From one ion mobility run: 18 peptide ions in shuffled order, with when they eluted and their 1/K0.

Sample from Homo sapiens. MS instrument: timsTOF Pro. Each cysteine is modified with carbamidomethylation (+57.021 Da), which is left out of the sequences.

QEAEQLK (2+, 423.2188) RT 4.5 min; 1/K0 = 0.786
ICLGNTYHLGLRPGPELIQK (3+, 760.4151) RT 61.2 min; 1/K0 = 0.980
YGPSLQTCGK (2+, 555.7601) RT 29.0 min; 1/K0 = 0.857
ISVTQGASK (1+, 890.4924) RT 18.1 min; 1/K0 = 1.223
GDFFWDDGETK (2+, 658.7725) RT 62.4 min; 1/K0 = 0.931
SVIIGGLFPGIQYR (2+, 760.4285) RT 85.4 min; 1/K0 = 1.039
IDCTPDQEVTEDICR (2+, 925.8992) RT 49.2 min; 1/K0 = 1.089
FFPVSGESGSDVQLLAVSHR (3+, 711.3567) RT 69.0 min; 1/K0 = 0.945
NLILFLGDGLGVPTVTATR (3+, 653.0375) RT 101.3 min; 1/K0 = 0.962
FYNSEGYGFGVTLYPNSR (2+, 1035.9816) RT 72.7 min; 1/K0 = 1.168
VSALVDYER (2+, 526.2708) RT 39.1 min; 1/K0 = 0.875
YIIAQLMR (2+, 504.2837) RT 60.7 min; 1/K0 = 0.857
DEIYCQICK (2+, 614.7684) RT 41.1 min; 1/K0 = 0.900
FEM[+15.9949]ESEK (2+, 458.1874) RT 7.2 min; 1/K0 = 0.817
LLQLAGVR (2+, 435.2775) RT 46.0 min; 1/K0 = 0.801
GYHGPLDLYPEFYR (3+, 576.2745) RT 69.7 min; 1/K0 = 0.849
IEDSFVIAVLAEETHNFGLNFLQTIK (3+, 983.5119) RT 111.5 min; 1/K0 = 1.052
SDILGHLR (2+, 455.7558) RT 35.4 min; 1/K0 = 0.822